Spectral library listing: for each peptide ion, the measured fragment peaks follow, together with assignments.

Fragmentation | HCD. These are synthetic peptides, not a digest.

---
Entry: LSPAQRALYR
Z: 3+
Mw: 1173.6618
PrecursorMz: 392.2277
x: [110.071,129.102,133.043,136.076,147.113,169.134,173.128,175.119,197.165,199.132,201.123,217.137,219.116,245.132,251.150,260.197,261.090,288.149,325.523,338.177,341.219,345.225,350.516,356.519,360.194,376.184,381.195,386.872,387.199,397.256,433.186,439.254,441.246,444.762,446.272,459.214,468.219,471.743,472.244,485.243,486.736,487.780,497.283,500.229,500.277,502.269,509.283,512.283,515.753,522.255,524.760,527.248,531.297,536.290,537.278,552.799,571.266,606.302,674.385,675.345,780.358,786.378,804.389,935.428]
rel: [5,19,4,13,6,6,12,6,5,7,8,10,5,4,4,5,4,4,36,6,5,6,4,9,6,10,10,7,100,6,4,12,4,7,12,4,17,5,5,5,12,87,5,16,5,5,4,10,5,62,19,4,19,5,11,11,9,4,4,15,4,5,21,8]
label: [null,null,null,"immonium Y",null,null,"a2","y1",null,null,"b2",null,null,null,null,null,null,null,"y8^3",null,null,null,null,null,null,null,null,null,null,null,null,"y7^2",null,null,null,null,null,null,null,null,null,"y8^2",null,null,null,null,null,null,null,null,null,null,"y9^2",null,null,null,null,null,null,null,null,null,null,null]
Reliability: 0.99

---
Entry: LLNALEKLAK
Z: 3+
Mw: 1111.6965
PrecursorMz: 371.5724
x: [120.081,129.102,130.086,143.118,147.113,158.092,175.119,183.113,185.129,185.165,186.087,199.180,213.160,215.139,218.150,227.175,228.134,239.150,243.133,286.151,288.203,299.170,329.716,331.234,341.218,351.231,363.225,365.898,384.262,385.232,386.750,391.740,394.239,401.288,412.253,421.266,426.254,428.214,434.768,435.258,443.771,449.255,450.779,459.330,487.294,491.311,491.802,500.313,505.804,530.326,568.357,570.359,571.354,586.374,588.372,658.424,701.455,740.434,772.493,782.478,787.469,853.512,886.539,897.499]
rel: [2,5,1,1,5,6,4,1,1,12,7,35,5,2,3,11,7,2,2,5,1,6,4,3,1,2,5,3,1,2,11,3,2,2,2,1,2,1,2,11,84,2,32,4,2,2,6,100,1,3,3,1,2,1,10,4,16,2,10,3,2,1,3,2]
label: [null,"y1-18","y1-17",null,"y1","int. NA-28",null,null,"int. AL",null,"int. NA","a2",null,"int. LE-28","y2","b2","int. LN",null,"int. LE",null,null,"int. LNA",null,"y3","b3","y6^2",null,"parent-17^3","a4",null,"y7^2","b7^2",null,null,"b4",null,null,"int. NALE","y8-18^2","y8-17^2","y8^2",null,null,"y4",null,"y9-18^2","y9-17^2","y9^2",null,null,null,"y5-18",null,null,"y5",null,"y6",null,"y7","b7",null,null,"y8",null]
Reliability: 0.99

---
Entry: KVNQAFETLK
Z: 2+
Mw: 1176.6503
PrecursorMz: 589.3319
x: [129.102,130.086,147.113,183.148,228.171,235.234,260.196,263.480,342.216,352.333,361.245,412.388,450.736,451.231,459.738,470.272,490.290,507.275,516.772,524.282,525.781,531.782,541.306,557.780,566.824,567.326,567.812,571.802,572.311,580.329,580.821,581.813,585.361,585.853,593.344,593.456,637.360,638.354,688.375,708.397,779.638,817.425,836.444,850.615,883.109,900.457,918.474,919.464,950.498,1013.549,1031.549,1049.560,1060.549]
rel: [51,3,15,3,11,2,6,2,2,2,10,2,2,2,3,4,4,3,2,2,2,2,3,3,5,7,4,2,3,33,100,3,4,3,4,2,8,2,3,11,2,12,4,2,2,3,11,3,40,3,17,33,2]
label: ["y1-18","y1-17","y1",null,"b2",null,"y2",null,"b3",null,"y3",null,"b8-18^2","b8-17^2","b8^2","b4","y4","b9-18^2","y9-17^2","b5-17",null,null,"b5",null,null,null,null,null,null,"parent-18^2","parent-17^2",null,null,null,null,null,"y5",null,"b6","y6",null,"b7","y7",null,null,"b8-18","b8",null,"y8","b9-18","b9","y9",null]
Reliability: 0.99

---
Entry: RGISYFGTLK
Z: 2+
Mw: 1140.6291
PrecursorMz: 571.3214
x: [120.081,129.103,130.087,142.890,142.897,147.113,157.109,242.186,253.918,260.197,327.214,361.246,362.696,391.202,418.268,418.728,427.727,432.723,441.726,475.264,489.266,541.802,542.786,548.810,549.309,553.312,562.318,563.312,563.802,565.332,567.475,569.447,575.212,577.308,696.380,724.382,781.401,782.394,838.431,854.462,864.434,882.448,951.506,967.535,985.541,995.532,1013.545,1082.601]
rel: [2,18,10,3,1,35,4,4,2,19,1,3,2,2,4,2,2,8,5,3,4,4,2,1,9,8,100,15,2,3,1,1,1,6,1,6,7,2,2,2,8,23,1,6,3,28,4,2]
label: ["immonium F","y1-18","y1-17",null,null,"y1",null,"y2-18",null,"y2","b3","y3","b6^2","b7^2","y4",null,null,"b8-18^2","b8^2",null,"b9-18^2",null,null,null,null,null,"parent-18^2",null,null,"y5",null,null,null,"b5","a6","b6","b7",null,null,null,"b8-18","b8",null,"y9-18","y9","b9",null,null]
Reliability: 0.99

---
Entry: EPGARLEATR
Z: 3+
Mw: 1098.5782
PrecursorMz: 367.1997
x: [175.119,181.097,209.092,238.118,247.129,276.166,285.167,309.155,318.182,324.186,347.203,355.193,364.214,373.219,408.738,428.243,437.248,458.236,476.246,485.775,493.251,527.293,589.331,606.335,735.377]
rel: [2,13,27,2,3,3,2,2,1,11,16,2,1,10,5,8,100,3,8,2,14,2,2,5,2]
label: ["y1",null,"b2-18",null,"b5-18^2","y2","int. GAR",null,null,"y9^3","y3",null,"y6-18^2","y6^2","y7^2","y8-18^2","y8^2","y4-18","y4","y9^2","b5-18",null,"y5","b6-18","b7-18"]
Reliability: 0.99

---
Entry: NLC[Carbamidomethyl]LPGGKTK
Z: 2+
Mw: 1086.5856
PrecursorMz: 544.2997
x: [129.102,130.086,133.043,147.113,155.118,161.038,183.113,186.124,200.139,228.134,245.161,246.127,248.161,274.122,297.156,310.176,340.198,360.170,367.714,371.138,388.165,393.213,402.199,410.240,415.201,423.260,430.737,433.277,441.246,446.766,464.761,473.254,479.246,487.279,490.300,492.271,501.249,518.270,521.785,526.782,534.792,535.295,535.788,569.341,587.351,664.331,682.423,685.393,700.436,777.415,800.419,842.457,843.443,860.467,940.479,941.486,983.537]
rel: [7,1,15,6,1,1,3,1,61,33,1,5,4,8,10,4,5,1,1,3,38,1,1,15,2,2,19,1,1,4,4,2,2,17,4,20,11,2,4,6,3,8,36,4,100,1,1,1,29,3,4,1,2,59,1,2,2]
label: ["y1-18","y1-17","immonium C(cam)","y1",null,null,null,"int. GK","a2","b2",null,"int. LC[Carbamidomethyl]-28","y2","int. LC[Carbamidomethyl]",null,null,"int. PGGK","a3",null,"b3-17","b3",null,null,null,null,null,"y8^2","y4","int. PGGKT",null,null,"a4",null,"y9^2","y5",null,"b4",null,null,null,null,"parent-18^2","parent-17^2","y6-18","y6",null,"y7-18",null,"y7",null,null,"y8-18","y8-17","y8",null,"b9",null]
Reliability: 0.99